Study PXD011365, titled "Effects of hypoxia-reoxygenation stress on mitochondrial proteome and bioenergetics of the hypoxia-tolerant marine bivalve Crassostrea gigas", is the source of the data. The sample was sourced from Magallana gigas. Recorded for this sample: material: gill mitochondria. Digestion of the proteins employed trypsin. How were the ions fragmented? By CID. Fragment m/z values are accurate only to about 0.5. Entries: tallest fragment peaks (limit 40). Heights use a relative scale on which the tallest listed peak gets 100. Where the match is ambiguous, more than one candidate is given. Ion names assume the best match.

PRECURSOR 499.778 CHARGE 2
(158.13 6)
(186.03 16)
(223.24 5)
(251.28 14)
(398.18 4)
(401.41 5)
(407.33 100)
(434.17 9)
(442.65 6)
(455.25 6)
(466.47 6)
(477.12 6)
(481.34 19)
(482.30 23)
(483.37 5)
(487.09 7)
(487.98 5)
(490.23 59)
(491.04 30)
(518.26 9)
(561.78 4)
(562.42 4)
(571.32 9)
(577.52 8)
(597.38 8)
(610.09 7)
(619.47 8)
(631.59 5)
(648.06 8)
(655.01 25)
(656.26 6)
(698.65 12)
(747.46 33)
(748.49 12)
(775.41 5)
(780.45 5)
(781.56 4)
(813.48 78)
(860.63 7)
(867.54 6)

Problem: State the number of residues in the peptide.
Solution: The peptide has 9 residues.

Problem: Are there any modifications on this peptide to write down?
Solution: No, none.

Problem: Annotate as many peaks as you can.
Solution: y4 518.26; y7 +PVV 813.48; y7^2 407.33; b2 +NA 186.03; b5 +PVV 481.34; a2 158.13

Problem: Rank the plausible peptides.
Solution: NAPVVKEEL
Estimated probability: 0.95